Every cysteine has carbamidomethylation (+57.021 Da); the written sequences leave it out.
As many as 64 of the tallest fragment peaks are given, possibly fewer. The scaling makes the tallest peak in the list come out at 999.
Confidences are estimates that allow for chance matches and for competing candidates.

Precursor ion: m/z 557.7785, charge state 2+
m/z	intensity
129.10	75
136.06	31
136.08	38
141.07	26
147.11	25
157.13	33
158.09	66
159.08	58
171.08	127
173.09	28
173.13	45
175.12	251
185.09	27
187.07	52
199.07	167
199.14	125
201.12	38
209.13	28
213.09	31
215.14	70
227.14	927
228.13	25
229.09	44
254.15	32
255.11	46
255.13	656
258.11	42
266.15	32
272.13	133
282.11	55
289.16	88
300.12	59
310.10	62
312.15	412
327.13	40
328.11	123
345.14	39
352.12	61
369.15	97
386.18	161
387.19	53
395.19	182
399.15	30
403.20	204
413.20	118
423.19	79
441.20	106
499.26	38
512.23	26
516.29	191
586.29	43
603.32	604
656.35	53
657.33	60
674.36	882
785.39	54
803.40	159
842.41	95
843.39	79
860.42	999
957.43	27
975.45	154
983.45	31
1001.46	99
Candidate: (+26)-LDGEASINNR [85%] / other [15%]
Modifications: an acetaldehyde adduct on the N-terminus; Calculated mass: 1113.5415 Da; Mass error: +0.9 ppm; Intensity explained: 80%; Cleavages seen: 9 of 9; Observed mass: 1113.542 Da; Stretches of unproven order: none
Explained peaks: [(141.07, "int AS-H2O"), (158.09, "y1-NH3"), (159.08, "int AS"), (173.13, "int SI-CO"), (175.12, "y1"), (187.07, "int GE"), (201.12, "int SI"), (227.14, "a2"), (228.13, "int IN"), (229.09, "int NN"), (255.13, "b2"), (258.11, "int GEA"), (272.13, "y2-NH3"), (289.16, "y2"), (312.15, "b3"), (345.14, "int GEAS"), (386.18, "y3-NH3"), (403.20, "y3"), (413.20, "a4"), (423.19, "b4-H2O"), (441.20, "b4"), (499.26, "y4-NH3"), (512.23, "b5"), (516.29, "y4"), (586.29, "y5-NH3"), (603.32, "y5"), (656.35, "y6-H2O"), (657.33, "y6-NH3"), (674.36, "y6"), (785.39, "y7-H2O"), (803.40, "y7"), (842.41, "y8-H2O"), (843.39, "y8-NH3"), (860.42, "y8"), (957.43, "y9-H2O"), (975.45, "y9")]

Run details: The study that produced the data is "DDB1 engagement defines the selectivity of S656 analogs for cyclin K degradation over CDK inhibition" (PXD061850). The sample derives from Homo sapiens. Sample details: strain: OCI-AML5; material: cells. Cleavage enzyme: trypsin. Instrument: Q Exactive HF (fragmentation by HCD).